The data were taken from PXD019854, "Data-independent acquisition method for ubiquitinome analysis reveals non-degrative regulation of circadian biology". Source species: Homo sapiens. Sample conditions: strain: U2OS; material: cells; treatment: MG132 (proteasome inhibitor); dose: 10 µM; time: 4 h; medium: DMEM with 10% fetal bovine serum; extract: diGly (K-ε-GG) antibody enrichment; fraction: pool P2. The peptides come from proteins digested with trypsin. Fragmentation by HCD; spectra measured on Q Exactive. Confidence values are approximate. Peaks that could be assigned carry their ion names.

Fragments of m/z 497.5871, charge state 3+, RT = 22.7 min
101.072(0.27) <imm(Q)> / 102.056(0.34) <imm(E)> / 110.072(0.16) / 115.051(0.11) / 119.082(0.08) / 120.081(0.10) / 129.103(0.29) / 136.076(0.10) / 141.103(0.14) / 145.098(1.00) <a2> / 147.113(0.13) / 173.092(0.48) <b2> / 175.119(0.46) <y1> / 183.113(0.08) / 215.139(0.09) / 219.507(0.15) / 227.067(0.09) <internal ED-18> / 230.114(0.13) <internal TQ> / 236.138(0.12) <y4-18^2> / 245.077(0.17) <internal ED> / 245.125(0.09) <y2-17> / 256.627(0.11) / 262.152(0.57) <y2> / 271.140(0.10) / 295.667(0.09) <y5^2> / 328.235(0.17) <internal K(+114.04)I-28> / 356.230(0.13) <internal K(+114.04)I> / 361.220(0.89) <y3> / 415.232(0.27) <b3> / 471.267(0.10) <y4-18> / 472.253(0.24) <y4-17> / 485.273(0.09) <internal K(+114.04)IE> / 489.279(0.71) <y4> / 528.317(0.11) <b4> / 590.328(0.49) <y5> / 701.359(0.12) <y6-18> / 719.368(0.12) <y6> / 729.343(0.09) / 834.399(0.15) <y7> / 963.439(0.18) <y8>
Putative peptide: TAK(+114.04)IEDETQVSR
Confidence: 99%
Formula: C60H103N19O25
Monoisotopic mass: 1489.7372 Da
Mass error: +1.5 ppm
Explained intensity: 82%
Bond coverage: 10 of 11
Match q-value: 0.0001
Taxon: Homo sapiens
Residues whose order the peaks leave open: T1-A2